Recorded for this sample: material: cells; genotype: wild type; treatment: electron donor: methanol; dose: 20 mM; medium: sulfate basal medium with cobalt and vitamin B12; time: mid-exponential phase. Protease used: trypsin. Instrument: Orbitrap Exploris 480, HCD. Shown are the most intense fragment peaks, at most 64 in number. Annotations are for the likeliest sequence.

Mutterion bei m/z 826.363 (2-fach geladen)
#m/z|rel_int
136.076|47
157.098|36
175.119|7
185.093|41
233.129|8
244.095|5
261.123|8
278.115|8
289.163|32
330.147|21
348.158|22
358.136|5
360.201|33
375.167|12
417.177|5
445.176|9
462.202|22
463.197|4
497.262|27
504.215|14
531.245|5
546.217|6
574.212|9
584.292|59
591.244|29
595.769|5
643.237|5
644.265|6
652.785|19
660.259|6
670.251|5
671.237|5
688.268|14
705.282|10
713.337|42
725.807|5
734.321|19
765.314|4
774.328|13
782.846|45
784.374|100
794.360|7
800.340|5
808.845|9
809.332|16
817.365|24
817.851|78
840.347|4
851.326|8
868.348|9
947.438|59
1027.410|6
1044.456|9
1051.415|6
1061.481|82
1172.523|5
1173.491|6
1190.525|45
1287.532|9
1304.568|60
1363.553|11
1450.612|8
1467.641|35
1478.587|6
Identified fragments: 136.076 = imm Y | 157.098 = a2 | 175.119 = y1 | 185.093 = b2 | 233.129 = internal-PY-28 | 244.095 = internal-NE | 261.123 = internal-PY | 278.115 = internal-YN | 289.163 = y3 | 330.147 = b3-18 | 348.158 = b3 | 358.136 = internal-NEN | 360.201 = y4 | 375.167 = internal-PYN | 445.176 = b4-17 | 462.202 = b4 | 497.262 = y5 | 504.215 = internal-PYNE | 531.245 = y10^2 | 574.212 = b5-17 | 584.292 = y6 | 591.244 = b5 | 595.769 = y11^2 | 652.785 = y12^2 | 688.268 = b6-17 | 705.282 = b6 | 713.337 = y7 | 725.807 = y13-17^2 | 734.321 = y13^2 | 774.328 = y14-17^2 | 782.846 = y14^2 | 784.374 = y8 | 817.365 = precursor-18^2 | 817.851 = precursor-17^2 | 851.326 = b7-17 | 868.348 = b7 | 947.438 = y9 | 1044.456 = y10-17 | 1051.415 = b9-17 | 1061.481 = y10 | 1172.523 = y11-18 | 1173.491 = y11-17 | 1190.525 = y11 | 1287.532 = y12-17 | 1304.568 = y12 | 1363.553 = b12 | 1450.612 = y13-17 | 1467.641 = y13
Proposed sequence: SPYNENYAESHAGGR (confidence 0.99)
PTMs: none | Formula: C69H98N22O26 | Matched intensity: 92% | Source protein: Aldehyde ferredoxin oxidoreductase (C3Y92_10990, A0A4P6I1Q1) | Measured neutral mass: 1650.711 Da | Residues the ladder does not order: none